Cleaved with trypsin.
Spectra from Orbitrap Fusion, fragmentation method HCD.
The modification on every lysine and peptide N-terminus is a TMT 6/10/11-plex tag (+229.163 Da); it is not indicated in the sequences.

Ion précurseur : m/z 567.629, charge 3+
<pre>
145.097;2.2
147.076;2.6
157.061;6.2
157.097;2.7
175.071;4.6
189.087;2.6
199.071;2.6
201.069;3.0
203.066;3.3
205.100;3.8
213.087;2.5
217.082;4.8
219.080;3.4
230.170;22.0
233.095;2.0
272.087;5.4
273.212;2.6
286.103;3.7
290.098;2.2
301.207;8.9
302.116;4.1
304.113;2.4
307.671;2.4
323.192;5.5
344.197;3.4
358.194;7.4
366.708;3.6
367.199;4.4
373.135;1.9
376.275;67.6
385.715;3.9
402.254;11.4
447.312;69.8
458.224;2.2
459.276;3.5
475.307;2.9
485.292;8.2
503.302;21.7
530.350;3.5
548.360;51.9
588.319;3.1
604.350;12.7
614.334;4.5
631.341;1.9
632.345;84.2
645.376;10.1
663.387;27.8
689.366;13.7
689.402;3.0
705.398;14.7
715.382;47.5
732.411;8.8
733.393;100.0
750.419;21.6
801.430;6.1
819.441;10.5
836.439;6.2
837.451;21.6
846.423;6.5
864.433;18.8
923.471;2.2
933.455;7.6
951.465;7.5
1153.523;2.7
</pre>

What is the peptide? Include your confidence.
ATTETMSSDTAK (0.99)

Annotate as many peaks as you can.
y1+: 376.28
y2+: 447.31
y3+: 548.36
y4+: 663.39
y5+: 750.42
y6+: 837.45
b1+: 301.21
b2+: 402.25
b3+: 503.30
b4+: 632.35
b5+: 733.39
b6+: 864.43
b7+: 951.47
b9+: 1153.52
y3-H2O+: 530.35
y4-H2O+: 645.38
y4-H2O++: 323.19
y5-H2O+: 732.41
y5-H2O++: 366.71
y5-NH3++: 367.20
y6-H2O+: 819.44
b3-H2O+: 485.29
b4-H2O+: 614.33
b5-H2O+: 715.38
b6-H2O+: 846.42
b7-H2O+: 933.46
a1+: 273.21
a3+: 475.31
a4+: 604.35
a5+: 705.40
a6+: 836.44
a7+: 923.47
internal SS-CO: 147.08
internal SS-H2O: 157.06
internal SS: 175.07
internal DT-CO: 189.09
internal DT-H2O: 199.07
internal MS-H2O: 201.07
internal SD: 203.07
internal TM-CO: 205.10
internal DT: 217.08
internal MS: 219.08
internal TM: 233.10
internal SSD-H2O: 272.09
internal SDT-H2O: 286.10
internal SSD: 290.10
internal SDT: 304.11
tag ion: 230.17

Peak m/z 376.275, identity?
Identity of m/z 376.275: y1+ - the last residue (K), charge 1+.